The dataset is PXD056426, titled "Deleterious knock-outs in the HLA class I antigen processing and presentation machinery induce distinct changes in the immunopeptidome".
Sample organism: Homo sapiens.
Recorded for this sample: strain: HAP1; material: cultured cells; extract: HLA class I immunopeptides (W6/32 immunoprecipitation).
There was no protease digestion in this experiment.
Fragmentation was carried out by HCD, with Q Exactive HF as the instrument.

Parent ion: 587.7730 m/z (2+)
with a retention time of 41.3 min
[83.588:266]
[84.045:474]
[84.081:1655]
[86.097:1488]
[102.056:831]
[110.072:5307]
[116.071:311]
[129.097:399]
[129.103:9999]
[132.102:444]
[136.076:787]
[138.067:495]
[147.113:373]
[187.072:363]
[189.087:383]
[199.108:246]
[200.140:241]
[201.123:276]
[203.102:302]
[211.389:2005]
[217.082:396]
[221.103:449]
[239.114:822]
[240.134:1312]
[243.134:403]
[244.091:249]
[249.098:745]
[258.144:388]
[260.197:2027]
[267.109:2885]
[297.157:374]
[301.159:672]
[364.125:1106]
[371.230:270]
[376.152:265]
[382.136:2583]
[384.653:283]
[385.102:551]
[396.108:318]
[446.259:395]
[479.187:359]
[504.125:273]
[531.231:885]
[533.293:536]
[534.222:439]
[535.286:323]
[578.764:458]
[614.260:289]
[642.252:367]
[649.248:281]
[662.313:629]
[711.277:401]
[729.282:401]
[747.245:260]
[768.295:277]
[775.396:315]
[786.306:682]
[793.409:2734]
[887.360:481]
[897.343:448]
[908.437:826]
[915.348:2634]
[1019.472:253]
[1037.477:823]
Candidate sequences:
#1 HEDPYSGEKL	near certain, 99%
Monoisotopic mass: 1173.5302 Da; Mass error: +1.0 ppm; Explained intensity: 62%; Cleavages seen: 9 of 9; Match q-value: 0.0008; From protein: Coiled-coil domain-containing protein 15 (CCDC15, Q0P6D6); Protein positions: 826-835; Taxon: Homo sapiens
Peak identities:
84.045 immonium E-H2O
84.081 immonium K-NH3
86.097 immonium L/I
102.056 immonium E
110.072 immonium H
132.102 y1
136.076 immonium Y
187.072 internal-GE
239.114 a2
249.098 b2-H2O
258.144 y5-H2O²⁺
260.197 y2
267.109 b2
364.125 b3-H2O
371.230 y3-H2O
376.152 internal-DPY
382.136 b3
384.653 b7-H2O²⁺
446.259 y4
479.187 b4
533.293 y5
534.222 internal-PYSGE
578.764 precursor-H2O²⁺
614.260 a5
642.252 b5
662.313 internal-PYSGEK
711.277 b6-H2O
729.282 b6
768.295 b7-H2O
775.396 y7-H2O
786.306 b7
793.409 y7
887.360 a8
897.343 b8-H2O
908.437 y8
915.348 b8
1019.472 y9-H2O
1037.477 y9